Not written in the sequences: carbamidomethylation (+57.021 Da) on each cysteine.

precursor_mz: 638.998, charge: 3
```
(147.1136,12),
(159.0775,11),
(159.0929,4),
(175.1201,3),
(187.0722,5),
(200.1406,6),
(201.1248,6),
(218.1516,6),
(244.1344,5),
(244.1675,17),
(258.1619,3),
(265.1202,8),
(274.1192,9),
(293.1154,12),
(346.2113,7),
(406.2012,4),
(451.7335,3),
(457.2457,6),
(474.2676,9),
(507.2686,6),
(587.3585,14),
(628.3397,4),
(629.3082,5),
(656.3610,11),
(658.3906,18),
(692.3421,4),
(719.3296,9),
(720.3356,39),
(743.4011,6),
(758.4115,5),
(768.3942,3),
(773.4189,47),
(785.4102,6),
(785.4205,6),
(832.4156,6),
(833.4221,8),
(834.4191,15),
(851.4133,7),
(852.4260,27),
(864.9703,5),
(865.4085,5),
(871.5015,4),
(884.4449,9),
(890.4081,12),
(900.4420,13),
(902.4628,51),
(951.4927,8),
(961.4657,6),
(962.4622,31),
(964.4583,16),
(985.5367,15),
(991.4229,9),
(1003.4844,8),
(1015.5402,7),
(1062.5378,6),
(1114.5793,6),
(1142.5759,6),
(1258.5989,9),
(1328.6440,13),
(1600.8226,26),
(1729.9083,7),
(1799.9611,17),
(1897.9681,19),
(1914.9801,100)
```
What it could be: {"DAKN[Deamidated]KLNDLEDALQQAK": 0.75, "DAKNKLN[Deamidated]DLEDALQQAK": 0.05, "something else": 0.20}
Neutral mass: 1913.972 Da
What each peak is for the leading candidate: y1 (147.1136) | a2 (159.0775) | b2 (187.0722) | y2-H2O (200.1406) | y2-NH3 (201.1248) | y2 (218.1516) | y3 (346.2113) | y8²⁺ (451.7335) | y4-NH3 (457.2457) | y4 (474.2676) | b9²⁺ (507.2686) | y5 (587.3585) | b11²⁺ (629.3082) | y6 (658.3906) | y13²⁺ (743.4011) | b7-NH3 (768.3942) | y7 (773.4189) | b7 (785.4102) | y15²⁺ (864.9703) | y8-H2O (884.4449) | b8 (900.4420) | y8 (902.4628) | y9 (1015.5402) | a10 (1114.5793) | b10 (1142.5759) | b12 (1328.6440) | y14 (1600.8226) | y16 (1799.9611) | precursor (1914.9801)

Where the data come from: The biological source of the sample is Homo sapiens. Recorded for this sample: material: laser-microdissected glomeruli (FFPE kidney biopsy); clinical group: C3 glomerulonephritis. Proteins were subjected to digestion with trypsin.